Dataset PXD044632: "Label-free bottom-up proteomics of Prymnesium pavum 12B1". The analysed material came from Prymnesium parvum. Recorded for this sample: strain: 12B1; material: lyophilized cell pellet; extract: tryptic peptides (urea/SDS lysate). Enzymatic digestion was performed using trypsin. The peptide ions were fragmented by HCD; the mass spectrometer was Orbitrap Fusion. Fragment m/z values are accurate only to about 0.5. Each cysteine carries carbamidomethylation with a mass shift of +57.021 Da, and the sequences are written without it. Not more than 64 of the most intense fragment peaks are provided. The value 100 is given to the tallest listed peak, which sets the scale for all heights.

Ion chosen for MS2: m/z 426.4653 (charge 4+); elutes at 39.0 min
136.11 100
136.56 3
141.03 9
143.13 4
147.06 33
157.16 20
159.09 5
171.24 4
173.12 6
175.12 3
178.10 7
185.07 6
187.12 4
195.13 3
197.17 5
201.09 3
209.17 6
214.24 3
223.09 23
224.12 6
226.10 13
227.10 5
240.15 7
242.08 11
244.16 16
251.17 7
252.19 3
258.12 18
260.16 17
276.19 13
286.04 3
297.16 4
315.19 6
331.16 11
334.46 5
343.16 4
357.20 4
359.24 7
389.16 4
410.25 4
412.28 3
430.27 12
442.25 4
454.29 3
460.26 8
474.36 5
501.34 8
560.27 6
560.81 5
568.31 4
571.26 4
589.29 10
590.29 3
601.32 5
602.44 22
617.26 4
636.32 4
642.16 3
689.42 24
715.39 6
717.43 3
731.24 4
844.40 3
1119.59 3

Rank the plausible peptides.
GVADKIGDDDKEAIEK
Match probability: 99%

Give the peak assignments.
147.06 (y1), 276.19 (y2), 389.16 (y3), 195.13 (y3++), 460.26 (y4), 589.29 (y5), 717.43 (y6), 359.24 (y6++), 474.36 (y8++), 1119.59 (y10), 560.27 (y10++), 157.16 (b2), 343.16 (b4), 258.12 (y2-H2O), 442.25 (y4-H2O), 571.26 (y5-H2O), 315.19 (a4), 590.29 (y5 iso1)

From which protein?
Uncharacterized protein (AB1Y20_014575, A0AB34IES0), residues 578 to 593.

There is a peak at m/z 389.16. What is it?
The m/z 389.16 peak is y3, meaning the last 3 residues (IEK), charge 1+.